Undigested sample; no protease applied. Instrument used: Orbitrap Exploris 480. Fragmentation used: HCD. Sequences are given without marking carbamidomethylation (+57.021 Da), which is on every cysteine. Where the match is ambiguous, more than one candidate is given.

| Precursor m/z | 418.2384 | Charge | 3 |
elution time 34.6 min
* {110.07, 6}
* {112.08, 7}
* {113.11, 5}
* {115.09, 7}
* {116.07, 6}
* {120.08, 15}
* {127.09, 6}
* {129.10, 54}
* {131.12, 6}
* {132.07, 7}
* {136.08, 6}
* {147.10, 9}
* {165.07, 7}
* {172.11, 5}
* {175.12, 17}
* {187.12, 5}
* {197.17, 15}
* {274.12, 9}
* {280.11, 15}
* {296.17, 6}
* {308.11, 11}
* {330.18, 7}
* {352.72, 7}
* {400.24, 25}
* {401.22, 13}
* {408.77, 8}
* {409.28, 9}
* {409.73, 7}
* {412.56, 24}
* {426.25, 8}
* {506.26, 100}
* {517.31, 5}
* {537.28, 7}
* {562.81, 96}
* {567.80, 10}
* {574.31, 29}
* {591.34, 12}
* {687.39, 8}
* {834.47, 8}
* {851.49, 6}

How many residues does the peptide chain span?
The peptide is 9 residues long.

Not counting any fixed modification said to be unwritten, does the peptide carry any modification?
No.

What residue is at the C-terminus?
That is arginine (R).

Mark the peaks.
175.12,y1
591.34,y4
296.17,y4++
352.72,y5++
851.49,y6
426.25,y6++
506.26,y7++
562.81,y8++
574.31,y4-NH3
687.39,y5-NH3
834.47,y6-NH3
412.56,parent-NH3+++
274.12,internal IC
280.11,internal CF-CO
308.11,internal CF
120.08,immonium F
136.08,immonium Y

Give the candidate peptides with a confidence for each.
KICFIPRYR, very high, 99%

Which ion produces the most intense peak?
The signal at m/z 506.26 is annotated y7++: the last 7 residues (CFIPRYR), charge 2+.

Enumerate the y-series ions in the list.
y1, y4, y5, y6, y7 and y8.

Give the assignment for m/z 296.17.
That peak, m/z 296.17, is y4++: the last 4 residues (PRYR), charge 2+.